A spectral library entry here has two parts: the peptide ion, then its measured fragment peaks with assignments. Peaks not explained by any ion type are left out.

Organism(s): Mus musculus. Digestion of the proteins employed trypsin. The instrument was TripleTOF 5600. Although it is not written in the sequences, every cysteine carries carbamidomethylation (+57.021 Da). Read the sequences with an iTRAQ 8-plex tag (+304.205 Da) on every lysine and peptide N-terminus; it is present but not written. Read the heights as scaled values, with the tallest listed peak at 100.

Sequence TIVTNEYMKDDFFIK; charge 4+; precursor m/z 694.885
136.077  38 immonium Y
305.209  30 intact tag
345.137  6 internal-TNE
406.256  51 b1
451.313  100 y1
491.343  17 a2
501.326  27 b2-H2O
519.340  67 b2
564.402  48 y2
590.413  11 a3
618.401  57 b3
701.458  9 b4-H2O
711.468  14 y3
719.452  15 b4
833.503  12 b5
858.531  10 y4
962.540  10 b6
1651.932  6 y8
1901.971  7 b11-NH3
Certainty: almost certain, 99%